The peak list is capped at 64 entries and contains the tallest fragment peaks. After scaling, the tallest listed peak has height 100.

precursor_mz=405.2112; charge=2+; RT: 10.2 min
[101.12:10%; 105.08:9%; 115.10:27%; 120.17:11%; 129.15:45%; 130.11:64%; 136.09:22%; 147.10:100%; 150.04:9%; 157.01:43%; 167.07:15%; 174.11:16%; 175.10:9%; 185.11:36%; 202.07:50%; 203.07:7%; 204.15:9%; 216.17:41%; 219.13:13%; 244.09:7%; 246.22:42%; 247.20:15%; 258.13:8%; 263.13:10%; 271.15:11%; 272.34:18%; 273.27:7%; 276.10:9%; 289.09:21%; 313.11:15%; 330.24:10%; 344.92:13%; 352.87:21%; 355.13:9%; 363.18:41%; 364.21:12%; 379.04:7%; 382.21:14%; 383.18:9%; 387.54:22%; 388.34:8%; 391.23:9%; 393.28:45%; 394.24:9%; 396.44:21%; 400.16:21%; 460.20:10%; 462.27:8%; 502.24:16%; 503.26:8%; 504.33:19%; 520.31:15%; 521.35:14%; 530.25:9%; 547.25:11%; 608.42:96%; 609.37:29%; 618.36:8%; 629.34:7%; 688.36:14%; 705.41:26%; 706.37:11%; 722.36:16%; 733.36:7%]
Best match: SNSQFVK 99%
Modifications: none
Calculated mass: 808.4079 Da
Share of listed intensity explained: 51%
Taxon: Ruminiclostridium cellulolyticum
Precursor neutral mass: 808.408 Da
Stretches of unproven order: none
Ion assignments: 120.17 Imm-F, 129.15 y1-H2O, 130.11 y1-NH3, 147.10 y1, 174.11 a2, 185.11 b2-NH3, 202.07 b2, 246.22 y2, 271.15 b3-H2O, 289.09 b3, 393.28 y3, 394.24 y3 iso1, 396.44 parent-H2O^2+, 400.16 b4-NH3, 521.35 y4, 547.25 b5-NH3, 608.42 y5, 609.37 y5 iso1, 722.36 y6

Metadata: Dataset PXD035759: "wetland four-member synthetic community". The sample: organism: Ruminiclostridium cellulolyticum + Desulfovibrio vulgaris + Methanospirillum hungatei + Methanosaeta concilii; strain: H10 + Hildenborough + JF-1 + GP6; material: cells (quad-culture cell pellet); medium: modified VM medium with 10 g/L cellulose. Protein digestion was performed with trypsin. The mass spectrometer used was LTQ Orbitrap Elite, with HCD as the fragmentation method. The fragment scans are low resolution (about ±0.5 m/z).